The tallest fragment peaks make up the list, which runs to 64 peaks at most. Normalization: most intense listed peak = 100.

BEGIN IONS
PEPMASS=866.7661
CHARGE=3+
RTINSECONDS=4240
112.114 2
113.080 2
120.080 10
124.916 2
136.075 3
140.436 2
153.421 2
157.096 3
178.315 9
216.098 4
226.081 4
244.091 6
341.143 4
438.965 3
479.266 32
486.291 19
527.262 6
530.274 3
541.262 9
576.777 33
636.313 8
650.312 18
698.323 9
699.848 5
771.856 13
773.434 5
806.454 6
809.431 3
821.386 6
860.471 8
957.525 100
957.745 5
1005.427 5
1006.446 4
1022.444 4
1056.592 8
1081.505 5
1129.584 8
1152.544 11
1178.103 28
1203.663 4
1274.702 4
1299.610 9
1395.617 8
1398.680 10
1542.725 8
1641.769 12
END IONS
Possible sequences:
1. NEPPTPHPAGYYAFVPSSSLPLEK (0.90)
Mods: none
Theoretical neutral mass: 2597.2802 Da
Error: -1.4 ppm
Cleavages seen: 9 of 23
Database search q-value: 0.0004
Measured neutral mass: 2597.276 Da
Residues the ladder does not order: N1-E2, P4-Y12, S18-L20, P21-K24
Peak identities: 486.291 (y4) | 773.434 (y7) | 860.471 (y8) | 957.525 (y9) | 479.266 (y9++) | 1056.592 (y10) | 1203.663 (y11) | 1274.702 (y12) | 1129.584 (y21++) | 1178.103 (y22++) | 244.091 (b2) | 341.143 (b3) | 1395.617 (b13) | 698.323 (b13++) | 771.856 (b14++) | 1641.769 (b15) | 821.386 (b15++) | 226.081 (b2-H2O) | 216.098 (a2) | 530.274 (int PPTPH) | 120.080 (immonium F) | 136.075 (immonium Y)

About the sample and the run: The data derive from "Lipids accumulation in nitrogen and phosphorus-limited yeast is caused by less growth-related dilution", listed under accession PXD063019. Organisms in this study: Yarrowia lipolytica and Rhodotorula toruloides. The sample: strain: IFO0880; material: cells; method: label-free data-dependent acquisition, Orbitrap Fusion Lumos. The digestion used trypsin. Dissociation method: HCD.